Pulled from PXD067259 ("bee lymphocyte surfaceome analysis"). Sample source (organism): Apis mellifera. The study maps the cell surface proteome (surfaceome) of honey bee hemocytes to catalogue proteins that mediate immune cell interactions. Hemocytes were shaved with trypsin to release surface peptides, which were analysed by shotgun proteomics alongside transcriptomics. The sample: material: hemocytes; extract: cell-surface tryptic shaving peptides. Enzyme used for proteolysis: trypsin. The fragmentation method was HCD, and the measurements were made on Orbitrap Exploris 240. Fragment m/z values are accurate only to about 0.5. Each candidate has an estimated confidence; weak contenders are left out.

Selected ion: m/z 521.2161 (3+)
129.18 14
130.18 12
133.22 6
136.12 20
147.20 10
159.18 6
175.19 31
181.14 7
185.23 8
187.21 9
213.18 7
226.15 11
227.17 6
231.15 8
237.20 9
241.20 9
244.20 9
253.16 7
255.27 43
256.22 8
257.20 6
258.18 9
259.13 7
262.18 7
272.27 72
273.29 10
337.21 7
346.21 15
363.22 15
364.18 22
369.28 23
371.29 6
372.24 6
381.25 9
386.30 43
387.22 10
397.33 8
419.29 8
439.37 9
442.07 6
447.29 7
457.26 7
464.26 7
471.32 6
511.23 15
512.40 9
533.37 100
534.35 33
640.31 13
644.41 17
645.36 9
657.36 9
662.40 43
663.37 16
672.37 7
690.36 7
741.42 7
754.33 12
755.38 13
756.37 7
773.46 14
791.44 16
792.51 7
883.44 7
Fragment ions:
175.19 y1 +R
272.27 y2 +P
386.30 y3 +N
533.37 y4 +F
662.40 y5 +E
791.44 y6 +E
244.20 b2 +QD
381.25 b3 +H
657.36 b5 +M[+15.9949]E
369.28 y3-NH3
644.41 y5-H2O
773.46 y6-H2O
226.15 b2-H2O
363.22 b3-H2O
364.18 b3-NH3
511.23 b4-NH3
640.31 b5-NH3
754.33 b6-NH3
387.22 y3 isotope
534.35 y4 isotope
663.37 y5 isotope
792.51 y6 isotope
Suggested sequence: QDHM[+15.9949]ENEEFNPR (confidence 0.99)
Mods: oxidation on M4
Intensity explained: 58%
Cleavages seen: 9 of 11
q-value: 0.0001
Source protein: Nucleobindin-2 (LOC408600, A0A7M7III5)
Position in protein: 226-237
Observed mass: 1560.626 Da
Order taken from the database: Q1-D2, M4-E5